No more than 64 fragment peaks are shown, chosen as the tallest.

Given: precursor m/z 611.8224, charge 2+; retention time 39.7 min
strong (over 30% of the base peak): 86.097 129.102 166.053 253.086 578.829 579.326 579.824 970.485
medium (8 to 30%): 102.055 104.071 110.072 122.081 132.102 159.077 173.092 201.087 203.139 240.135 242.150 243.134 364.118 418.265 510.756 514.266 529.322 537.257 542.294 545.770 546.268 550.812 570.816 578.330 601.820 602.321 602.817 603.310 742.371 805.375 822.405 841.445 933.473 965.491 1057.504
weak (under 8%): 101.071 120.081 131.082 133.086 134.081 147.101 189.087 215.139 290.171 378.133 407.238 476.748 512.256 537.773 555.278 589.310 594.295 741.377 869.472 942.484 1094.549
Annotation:
m/z 86.097: immonium L/I
m/z 102.055: immonium E
m/z 132.102: y1
m/z 203.139: y2
m/z 240.135: b2-H2O
m/z 290.171: y3
m/z 378.133: int(EM[Oxidation]T)
m/z 418.265: y4
m/z 510.756: b9 2+
m/z 546.268: b10 2+
m/z 579.824: precursor-CH4SO 2+
m/z 602.817: precursor-H2O 2+
m/z 603.310: precursor-NH3 2+
m/z 741.377: b7-CH4SO
m/z 805.375: b7
m/z 869.472: b8-CH4SO
m/z 933.473: b8
m/z 965.491: y9
m/z 1094.549: y10
Ranked matches:
- KEGEM[Oxidation]TLKSAL (99%)
Molecular formula: C51H91N13O19S
Calculated monoisotopic mass: 1221.6275 Da
Error: +2.3 ppm
Bond coverage: 6 of 10
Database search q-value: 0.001
Protein match: Proteasome subunit alpha type-4 (PSMA4, P25789)
Protein's organism: Homo sapiens
Neutral mass: 1221.630 Da
Stretches of unproven order: G3-L7

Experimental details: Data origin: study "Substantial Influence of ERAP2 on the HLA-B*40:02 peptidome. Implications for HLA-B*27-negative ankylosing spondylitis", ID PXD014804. Organism of origin: Homo sapiens. Digestion enzyme: none used. MS2 spectra: HCD, acquired on Q Exactive.